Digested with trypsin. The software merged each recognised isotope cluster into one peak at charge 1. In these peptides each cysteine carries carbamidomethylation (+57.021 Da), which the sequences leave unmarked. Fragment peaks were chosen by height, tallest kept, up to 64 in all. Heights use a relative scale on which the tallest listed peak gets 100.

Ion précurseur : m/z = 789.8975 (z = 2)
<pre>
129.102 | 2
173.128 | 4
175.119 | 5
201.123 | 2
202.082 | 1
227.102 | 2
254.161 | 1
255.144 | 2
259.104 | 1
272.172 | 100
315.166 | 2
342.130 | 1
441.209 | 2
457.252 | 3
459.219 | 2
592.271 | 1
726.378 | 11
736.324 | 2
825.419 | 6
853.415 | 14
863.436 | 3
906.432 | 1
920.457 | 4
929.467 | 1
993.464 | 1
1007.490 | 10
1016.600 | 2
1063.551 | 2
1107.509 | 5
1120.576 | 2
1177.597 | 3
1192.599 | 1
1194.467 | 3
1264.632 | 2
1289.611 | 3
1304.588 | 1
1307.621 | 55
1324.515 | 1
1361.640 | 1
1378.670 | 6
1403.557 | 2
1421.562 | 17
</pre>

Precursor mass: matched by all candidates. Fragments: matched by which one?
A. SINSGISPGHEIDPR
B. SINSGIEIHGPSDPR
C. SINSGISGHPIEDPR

Best fit: C
b and y ions matched: 13 for A, 12 for B and 17 for C.

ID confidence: almost certain
Ions assigned: a2 173.128, y1 175.119, b2 201.123, int. NS 202.082, y2-H2O 254.161, y2-NH3 255.144, int. NSG 259.104, y2 272.172, b3 315.166, int. EDP 342.130, b5-H2O 441.209, b5 459.219, y6 726.378, a9 825.419, b9 853.415, y7 863.436, y8 920.457, y9 1007.490, b11 1063.551, y10 1120.576, y11 1177.597, b12 1192.599, y12 1264.632, b13-H2O 1289.611, b13 1307.621, y13-NH3 1361.640, y13 1378.670